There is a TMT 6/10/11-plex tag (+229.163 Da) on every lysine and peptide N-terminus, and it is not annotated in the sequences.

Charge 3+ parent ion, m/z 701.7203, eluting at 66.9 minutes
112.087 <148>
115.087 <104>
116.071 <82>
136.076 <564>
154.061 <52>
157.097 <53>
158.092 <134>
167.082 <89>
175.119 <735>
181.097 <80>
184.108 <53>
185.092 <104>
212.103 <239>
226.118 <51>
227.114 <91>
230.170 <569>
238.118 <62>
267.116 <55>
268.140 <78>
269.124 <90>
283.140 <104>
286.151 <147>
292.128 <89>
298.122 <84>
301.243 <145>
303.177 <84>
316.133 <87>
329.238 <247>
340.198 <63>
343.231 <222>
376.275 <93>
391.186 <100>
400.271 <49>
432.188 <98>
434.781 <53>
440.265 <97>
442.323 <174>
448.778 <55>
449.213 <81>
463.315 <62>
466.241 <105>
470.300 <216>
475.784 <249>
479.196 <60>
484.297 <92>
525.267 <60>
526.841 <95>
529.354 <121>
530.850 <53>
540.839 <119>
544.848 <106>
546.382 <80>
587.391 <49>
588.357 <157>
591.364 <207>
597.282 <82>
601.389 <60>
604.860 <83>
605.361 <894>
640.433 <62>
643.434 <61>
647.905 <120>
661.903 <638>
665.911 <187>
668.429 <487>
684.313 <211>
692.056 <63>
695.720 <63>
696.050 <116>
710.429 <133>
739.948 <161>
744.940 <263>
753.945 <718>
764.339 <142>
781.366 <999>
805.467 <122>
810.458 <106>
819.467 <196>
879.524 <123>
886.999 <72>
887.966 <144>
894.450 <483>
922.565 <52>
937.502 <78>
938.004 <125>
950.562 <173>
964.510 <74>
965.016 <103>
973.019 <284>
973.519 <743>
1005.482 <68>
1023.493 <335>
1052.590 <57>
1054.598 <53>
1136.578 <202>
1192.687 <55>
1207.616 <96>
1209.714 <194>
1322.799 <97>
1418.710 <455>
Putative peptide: VLSRPNALELPSMYQR
Confidence: firm, 99%
Modified residues: only the fixed ones
Molecular formula: C90[13C]4H156N25[15N]O26S
Calculated mass: 2102.1509 Da
Precursor error: -5.6 ppm
Matched intensity: 73%
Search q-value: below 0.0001
Ion assignments: {"781.366": "y6", "605.361": "b9^2+", "175.119": "y1", "753.945": "b12^2+", "661.903": "b10^2+", "230.170": "intact tag", "136.076": "imm(Y)", "668.429": "b4-NH3", "894.450": "y7", "1418.710": "y12", "1023.493": "y8", "744.940": "b12-H2O^2+", "475.784": "b7-NH3^2+", "329.238": "b1", "212.103": "int. PN", "343.231": "b4^2+", "684.313": "y5", "1136.578": "y9", "819.467": "b13^2+", "1209.714": "b9", "442.323": "b2", "950.562": "b7-NH3", "112.087": "imm(R-NH3)", "286.151": "y2-NH3", "301.243": "a1", "887.966": "y15^2+", "764.339": "y6-NH3", "158.092": "y1-NH3", "710.429": "b11^2+", "879.524": "b6-NH3", "529.354": "b3", "540.839": "b8^2+", "696.050": "parent-NH3^3+", "810.458": "b13-H2O^2+", "466.241": "y3", "185.092": "int. PS", "283.140": "int. PNA", "391.186": "y6^2+", "1322.799": "b10", "440.265": "b6-NH3^2+", "1207.616": "y10", "484.297": "b7^2+", "167.082": "int. PS-H2O", "292.128": "int. YQ", "316.133": "int. PSM", "303.177": "y2", "298.122": "int. PSM-H2O", "597.282": "y4", "449.213": "y3-NH3", "1005.482": "y8-H2O", "695.720": "parent-H2O^3+", "525.267": "int. PNALE", "479.196": "int. PSMY", "448.778": "b6^2+", "1192.687": "b9-NH3", "157.097": "int. PS-CO", "184.108": "int. PN-CO"}

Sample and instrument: Species of origin: Equus caballus. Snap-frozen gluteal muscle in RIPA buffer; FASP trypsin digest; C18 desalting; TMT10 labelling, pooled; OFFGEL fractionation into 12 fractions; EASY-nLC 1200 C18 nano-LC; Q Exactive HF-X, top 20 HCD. Sample conditions: strain: Warmblood; material: gluteus medius muscle; mixed groups: myofibrillar myopathy and control horses in one TMT10 set; extract: RIPA buffer protein extract, tryptic peptides. The digestion used trypsin.